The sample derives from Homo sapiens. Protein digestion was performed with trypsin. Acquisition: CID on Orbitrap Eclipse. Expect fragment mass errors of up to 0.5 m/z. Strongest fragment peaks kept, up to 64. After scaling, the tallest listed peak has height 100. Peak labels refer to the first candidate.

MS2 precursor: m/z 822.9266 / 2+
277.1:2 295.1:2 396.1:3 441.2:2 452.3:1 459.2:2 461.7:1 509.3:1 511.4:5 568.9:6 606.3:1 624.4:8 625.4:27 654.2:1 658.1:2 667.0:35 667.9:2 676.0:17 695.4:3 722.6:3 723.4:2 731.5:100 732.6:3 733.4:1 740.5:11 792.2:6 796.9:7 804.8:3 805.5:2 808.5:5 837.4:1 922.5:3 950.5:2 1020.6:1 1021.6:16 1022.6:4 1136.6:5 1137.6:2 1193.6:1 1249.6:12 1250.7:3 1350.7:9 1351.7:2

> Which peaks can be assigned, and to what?
396.1 -> y_3; 452.3 -> b_1; 509.3 -> y_4; 624.4 -> y_5 or b_3; 695.4 -> b_4; 808.5 -> b_5; 922.5 -> b_6; 1021.6 -> y_9 or b_7; 1136.6 -> b_8; 1137.6 -> b_8 13C; 1249.6 -> b_9; 1250.7 -> b_9 13C; 1350.7 -> b_10; 1351.7 -> b_10 13C

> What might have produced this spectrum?
[+304.2071]-FDGALNVDLTEF
Match probability: 98%

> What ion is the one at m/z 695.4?
Ion b_4 is the peak at m/z 695.4: the first 4 residues (FDGA), charge 1+.

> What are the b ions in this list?
b1, b4, b5, b6, b8, b9 and b10.

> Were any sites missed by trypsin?
No missed cleavages.